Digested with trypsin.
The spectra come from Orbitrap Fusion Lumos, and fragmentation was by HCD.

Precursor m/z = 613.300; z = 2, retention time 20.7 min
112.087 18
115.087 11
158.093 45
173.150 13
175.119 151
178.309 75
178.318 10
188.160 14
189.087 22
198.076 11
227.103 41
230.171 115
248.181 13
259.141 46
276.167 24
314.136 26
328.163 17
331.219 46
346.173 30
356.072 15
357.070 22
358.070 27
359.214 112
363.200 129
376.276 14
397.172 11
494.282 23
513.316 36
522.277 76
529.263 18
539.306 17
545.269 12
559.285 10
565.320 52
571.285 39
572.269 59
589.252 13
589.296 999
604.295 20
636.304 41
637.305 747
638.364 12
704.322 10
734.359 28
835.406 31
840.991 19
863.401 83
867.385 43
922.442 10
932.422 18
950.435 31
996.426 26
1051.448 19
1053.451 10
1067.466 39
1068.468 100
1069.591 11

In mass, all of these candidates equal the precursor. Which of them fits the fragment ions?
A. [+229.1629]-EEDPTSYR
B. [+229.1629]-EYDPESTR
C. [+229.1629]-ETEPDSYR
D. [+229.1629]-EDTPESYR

Option B. The number of matched b and y ions is 3 for A, 12 for B, 5 for C and 3 for D.

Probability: 99%
Peak assignments: 112.087 [Imm-R-NH3] | 158.093 [y1-NH3] | 175.119 [y1] | 189.087 [ST internal] | 227.103 [PE internal] | 230.171 [cleaved tag] | 259.141 [y2-NH3] | 276.167 [y2] | 314.136 [PES internal] | 331.219 [a1] | 346.173 [y3-NH3] | 359.214 [b1] | 363.200 [y3] | 494.282 [a2] | 522.277 [b2] | 571.285 [y5-H2O] | 572.269 [y5-NH3] | 589.296 [y5] | 604.295 [parent-H2O++] | 637.305 [b3] | 704.322 [y6] | 734.359 [b4] | 835.406 [a5] | 863.401 [b5] | 867.385 [y7] | 922.442 [a6] | 932.422 [b6-H2O] | 950.435 [b6]